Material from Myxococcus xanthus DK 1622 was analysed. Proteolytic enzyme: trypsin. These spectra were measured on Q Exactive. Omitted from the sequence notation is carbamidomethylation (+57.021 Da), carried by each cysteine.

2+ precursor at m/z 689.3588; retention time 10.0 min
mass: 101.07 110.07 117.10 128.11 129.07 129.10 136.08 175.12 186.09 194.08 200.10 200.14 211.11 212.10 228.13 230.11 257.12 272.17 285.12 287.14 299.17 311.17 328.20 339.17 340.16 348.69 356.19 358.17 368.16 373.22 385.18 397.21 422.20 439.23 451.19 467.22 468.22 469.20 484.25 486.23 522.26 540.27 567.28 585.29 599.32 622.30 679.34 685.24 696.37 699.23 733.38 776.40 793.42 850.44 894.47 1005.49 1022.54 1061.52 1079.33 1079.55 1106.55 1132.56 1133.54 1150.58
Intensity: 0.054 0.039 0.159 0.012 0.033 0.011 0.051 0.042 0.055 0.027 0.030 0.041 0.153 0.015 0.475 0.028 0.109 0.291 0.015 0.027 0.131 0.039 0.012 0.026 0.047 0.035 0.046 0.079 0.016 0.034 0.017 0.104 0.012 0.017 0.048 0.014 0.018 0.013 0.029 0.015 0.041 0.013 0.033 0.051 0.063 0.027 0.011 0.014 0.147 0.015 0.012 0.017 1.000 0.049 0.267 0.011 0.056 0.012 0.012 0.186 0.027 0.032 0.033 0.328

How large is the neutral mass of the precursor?
M = (m/z − 1.00728) × 2 = 1376.703 Da.

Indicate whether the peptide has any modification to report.
None.

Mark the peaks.
- 101.07: Q immonium
- 129.07: internal-AG
- 175.12: y1+
- 186.09: internal-GQ
- 200.10: internal-QA
- 200.14: a2+
- 211.11: b2-NH3+
- 212.10: internal-QT-H2O
- 228.13: b2+
- 230.11: internal-QT
- 257.12: internal-QAG
- 272.17: y2+
- 287.14: internal-GQT
- 299.17: b3+
- 328.20: a4+
- 339.17: b4-NH3+
- 348.69: y6++
- 356.19: b4+
- 358.17: internal-AGQT
- 385.18: internal-QAGQ
- 397.21: y7++
- 439.23: y8-NH3++
- 467.22: b5-NH3+
- 484.25: b5+
- 522.26: internal-PPPTE
- 540.27: y10++
- 567.28: b6-H2O+
- 585.29: b6+
- 599.32: y5+
- 679.34: y6-NH3+
- 696.37: y6+
- 776.40: y7-NH3+
- 793.42: y7+
- 894.47: y8+
- 1005.49: y9-NH3+
- 1079.55: y10+
- 1106.55: b11+
- 1150.58: y11+

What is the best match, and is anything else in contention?
1. VQAGQTPPPTEPR (99%)

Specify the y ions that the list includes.
y1, y2, y5, y6, y7, y8, y10 and y11.

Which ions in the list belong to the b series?
b2, b3, b4, b5, b6 and b11.